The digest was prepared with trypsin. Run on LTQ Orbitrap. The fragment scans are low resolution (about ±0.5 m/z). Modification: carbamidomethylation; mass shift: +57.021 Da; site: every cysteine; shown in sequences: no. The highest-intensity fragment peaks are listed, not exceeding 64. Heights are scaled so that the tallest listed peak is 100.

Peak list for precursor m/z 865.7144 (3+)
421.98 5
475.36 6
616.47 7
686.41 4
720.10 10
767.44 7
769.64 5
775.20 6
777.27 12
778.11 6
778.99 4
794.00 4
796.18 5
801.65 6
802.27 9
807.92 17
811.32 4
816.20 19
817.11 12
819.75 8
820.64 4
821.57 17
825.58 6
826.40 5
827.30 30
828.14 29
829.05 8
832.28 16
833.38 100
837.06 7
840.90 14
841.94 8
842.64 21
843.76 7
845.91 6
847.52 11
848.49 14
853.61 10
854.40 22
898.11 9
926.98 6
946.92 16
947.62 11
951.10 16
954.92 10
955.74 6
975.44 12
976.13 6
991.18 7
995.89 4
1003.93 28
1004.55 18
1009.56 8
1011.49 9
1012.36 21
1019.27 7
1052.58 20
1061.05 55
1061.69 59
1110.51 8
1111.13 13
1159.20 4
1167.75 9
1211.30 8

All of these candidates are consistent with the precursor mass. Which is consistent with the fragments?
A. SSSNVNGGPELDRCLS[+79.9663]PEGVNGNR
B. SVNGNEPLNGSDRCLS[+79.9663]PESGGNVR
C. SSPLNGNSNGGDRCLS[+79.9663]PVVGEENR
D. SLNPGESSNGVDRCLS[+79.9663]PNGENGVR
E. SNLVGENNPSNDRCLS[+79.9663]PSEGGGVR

A, i.e. SSSNVNGGPELDRCLS[+79.9663]PEGVNGNR. b and y ions matched to peaks: 18 for A, 3 for B, 4 for C, 10 for D and 5 for E.

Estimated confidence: 99%
Peak labels:
475.36 b(5)
616.47 y(6)
720.10 y(12)^2
777.27 y(13)^2
794.00 b(15)^2
807.92 y(22)^3
833.38 precursor-H3PO4^3
842.64 y(8)
843.76 y(8) M+1
898.11 y(16)-H3PO4^2 or y(15)^2
946.92 y(16)^2
954.92 y(18)-H3PO4^2
975.44 y(17)^2
1003.93 y(18)^2
1009.56 y(9)
1061.05 y(19)^2
1110.51 y(20)^2
1167.75 y(21)^2
1211.30 y(22)^2 or b(23)^2